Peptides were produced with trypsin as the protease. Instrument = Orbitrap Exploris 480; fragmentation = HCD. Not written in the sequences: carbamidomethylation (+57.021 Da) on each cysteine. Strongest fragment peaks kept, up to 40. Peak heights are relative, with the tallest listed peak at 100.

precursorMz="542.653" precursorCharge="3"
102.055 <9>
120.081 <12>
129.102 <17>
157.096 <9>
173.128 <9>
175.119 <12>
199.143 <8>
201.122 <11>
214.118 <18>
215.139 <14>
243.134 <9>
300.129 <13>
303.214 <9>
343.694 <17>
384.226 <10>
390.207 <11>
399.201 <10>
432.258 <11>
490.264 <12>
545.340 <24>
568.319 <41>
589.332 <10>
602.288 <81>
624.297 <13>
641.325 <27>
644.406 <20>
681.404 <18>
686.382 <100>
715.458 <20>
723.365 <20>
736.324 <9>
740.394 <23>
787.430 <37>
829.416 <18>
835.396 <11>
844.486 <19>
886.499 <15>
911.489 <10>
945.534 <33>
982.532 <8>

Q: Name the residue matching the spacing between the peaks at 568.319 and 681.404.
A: The spacing comes out at 113.085. That corresponds to leucine or isoleucine (L/I), residue mass 113.084.

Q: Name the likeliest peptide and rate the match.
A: RIPNSITEAVLEKR
Confidence: probable, 90%
Alternative assignments: none close

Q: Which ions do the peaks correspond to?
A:
102.055,E immonium
175.119,y1
303.214,y2
432.258,y3
545.340,y4
568.319,b5
589.332,b11-NH3++
644.406,y5
681.404,b6
844.486,y7
911.489,b8
945.534,y8
982.532,b9
Apparently also in the isolation window: LENNAVVVTPVNQTK, charge 3, m/z 542.63; its peaks: b2 243.134, y4 490.264, b6 641.325, y6 686.382, b7 740.394, y7 787.430, y8 886.499